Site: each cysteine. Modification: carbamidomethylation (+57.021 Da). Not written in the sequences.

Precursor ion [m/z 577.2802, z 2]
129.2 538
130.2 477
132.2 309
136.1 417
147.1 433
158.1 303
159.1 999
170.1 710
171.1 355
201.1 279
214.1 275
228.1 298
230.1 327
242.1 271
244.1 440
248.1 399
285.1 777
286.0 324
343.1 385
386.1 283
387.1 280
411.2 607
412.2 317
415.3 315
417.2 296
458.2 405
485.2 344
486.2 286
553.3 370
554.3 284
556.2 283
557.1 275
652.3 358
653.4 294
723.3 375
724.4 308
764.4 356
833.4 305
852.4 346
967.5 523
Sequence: WDEAVAAYTK
Assignment confidence: 99%
Precursor mass error: +0.6 ppm | Backbone bonds with an ion: 8 of 9
Marked peaks: 411.2 = y3, 967.5 = y9, 147.1 = y1, 136.1 = imm Y, 248.1 = y2, 723.3 = y7, 553.3 = y5, 652.3 = y6, 852.4 = y8

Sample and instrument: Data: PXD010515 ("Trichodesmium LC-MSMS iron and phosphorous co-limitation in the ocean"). Species of origin: Trichodesmium erythraeum IMS101. Recorded for this sample: strain: IMS101. Digestion enzyme: trypsin. MS/MS acquired on Orbitrap Fusion. Fragments were measured at unit resolution, so match them within 0.5 m/z.